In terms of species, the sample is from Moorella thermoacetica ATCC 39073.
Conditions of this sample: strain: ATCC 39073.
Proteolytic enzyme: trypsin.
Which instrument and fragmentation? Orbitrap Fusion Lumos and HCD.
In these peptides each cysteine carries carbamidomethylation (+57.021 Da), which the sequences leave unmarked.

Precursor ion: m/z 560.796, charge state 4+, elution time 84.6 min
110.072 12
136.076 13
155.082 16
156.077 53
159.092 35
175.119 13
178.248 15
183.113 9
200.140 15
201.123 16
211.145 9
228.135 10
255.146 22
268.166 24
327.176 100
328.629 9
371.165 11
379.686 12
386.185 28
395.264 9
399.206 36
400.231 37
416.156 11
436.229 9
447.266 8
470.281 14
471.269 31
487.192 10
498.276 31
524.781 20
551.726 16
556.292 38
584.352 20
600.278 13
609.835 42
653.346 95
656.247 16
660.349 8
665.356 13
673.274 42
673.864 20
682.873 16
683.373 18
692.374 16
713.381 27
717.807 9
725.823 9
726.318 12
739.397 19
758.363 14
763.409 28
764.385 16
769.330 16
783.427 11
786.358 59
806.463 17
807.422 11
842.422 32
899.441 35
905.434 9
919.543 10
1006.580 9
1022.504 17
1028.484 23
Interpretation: DLVHNLAMQVAASRPEYVAR - strong
PTMs: none
Matched intensity: 18%
Backbone bonds with an ion: 6 of 19
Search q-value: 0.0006
Neutral mass: 2239.155 Da
Fragment annotation:
y(1) 175.119
y(9)^2+ 524.781
y(11)^2+ 609.835
y(12)^2+ 673.864
b(6) 692.374
b(7) 763.409
b(9) 1022.504
y(12)-17^2+ 665.356
a(2) 201.123
p-18^4+ 556.292
immonium H 110.072
immonium Y 136.076